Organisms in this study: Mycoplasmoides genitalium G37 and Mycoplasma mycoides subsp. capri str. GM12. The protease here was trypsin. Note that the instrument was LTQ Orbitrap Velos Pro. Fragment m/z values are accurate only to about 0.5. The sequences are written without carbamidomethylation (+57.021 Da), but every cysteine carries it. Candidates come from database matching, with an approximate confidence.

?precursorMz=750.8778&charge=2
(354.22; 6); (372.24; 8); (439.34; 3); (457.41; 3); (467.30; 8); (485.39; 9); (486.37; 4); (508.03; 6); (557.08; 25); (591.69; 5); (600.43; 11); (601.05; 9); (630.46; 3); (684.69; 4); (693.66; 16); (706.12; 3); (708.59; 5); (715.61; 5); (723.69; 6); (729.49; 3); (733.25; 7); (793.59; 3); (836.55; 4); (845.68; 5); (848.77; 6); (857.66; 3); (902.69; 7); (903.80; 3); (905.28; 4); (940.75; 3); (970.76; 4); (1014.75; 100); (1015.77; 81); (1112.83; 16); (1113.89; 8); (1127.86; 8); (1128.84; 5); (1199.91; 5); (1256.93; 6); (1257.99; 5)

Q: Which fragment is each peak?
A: 708.59 (y6), 845.68 (y7 +H), 902.69 (y8 +G), 1015.77 (y9 +L), 1112.83 (y10 +P), 557.08 (y10(2+)), 1199.91 (y11 +S), 600.43 (y11(2+)), 693.66 (y12(2+) +W), 486.37 (b4), 793.59 (b7 +LGH), 940.75 (b8 +F), 903.80 (y8+i), 1113.89 (y10+i)

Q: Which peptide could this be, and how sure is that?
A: DWSPLGHFAELTK
ID confidence: 99%

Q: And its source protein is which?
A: Ribonuclease J (rnjA, A0AAE2EID4, Mycoplasma mycoides), residues 220 to 232.

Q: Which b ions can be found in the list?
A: b4, b7 and b8.

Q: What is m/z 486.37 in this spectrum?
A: That's b4 at m/z 486.37, in other words the first 4 residues (DWSP), charge 1+.